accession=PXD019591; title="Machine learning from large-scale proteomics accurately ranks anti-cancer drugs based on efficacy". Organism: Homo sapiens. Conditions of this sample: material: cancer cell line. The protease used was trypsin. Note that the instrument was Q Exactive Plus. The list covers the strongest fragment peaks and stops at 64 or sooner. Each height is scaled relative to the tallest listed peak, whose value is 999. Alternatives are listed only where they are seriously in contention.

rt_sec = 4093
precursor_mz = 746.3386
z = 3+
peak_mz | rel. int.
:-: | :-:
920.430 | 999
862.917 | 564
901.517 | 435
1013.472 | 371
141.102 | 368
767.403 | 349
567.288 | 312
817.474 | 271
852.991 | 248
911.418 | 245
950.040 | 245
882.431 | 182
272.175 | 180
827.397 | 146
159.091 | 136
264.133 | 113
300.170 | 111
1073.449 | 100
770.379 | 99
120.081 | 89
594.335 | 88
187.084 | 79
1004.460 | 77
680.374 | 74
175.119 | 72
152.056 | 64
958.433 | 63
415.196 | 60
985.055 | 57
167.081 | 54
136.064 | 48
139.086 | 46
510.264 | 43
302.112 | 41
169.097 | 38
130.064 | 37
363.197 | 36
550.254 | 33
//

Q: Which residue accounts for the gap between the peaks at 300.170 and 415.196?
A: The gap equals 115.026 and corresponds to aspartate (D), which has a residue mass of 115.027.

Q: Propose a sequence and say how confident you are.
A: IWDANGS[Phospho]RDFLDSLGFSTR (firm, 99%)

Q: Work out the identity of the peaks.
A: 175.12 y1, 363.20 y3, 510.26 y4, 567.29 y5, 680.37 y6, 767.40 y7, 882.43 y8, 300.17 b2, 415.20 b3, 770.38 y14-H3PO4 2+, 827.40 y15-H3PO4 2+, 862.92 y16-H3PO4 2+, 920.43 y17-H3PO4 2+, 1013.47 y18-H3PO4 2+, 272.18 a2, 302.11 WD internal, 120.08 Imm-F, 159.09 Imm-W

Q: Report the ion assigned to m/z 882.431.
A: You are looking at y8 at m/z 882.431, which corresponds to the last 8 residues (DSLGFSTR), charge 1+.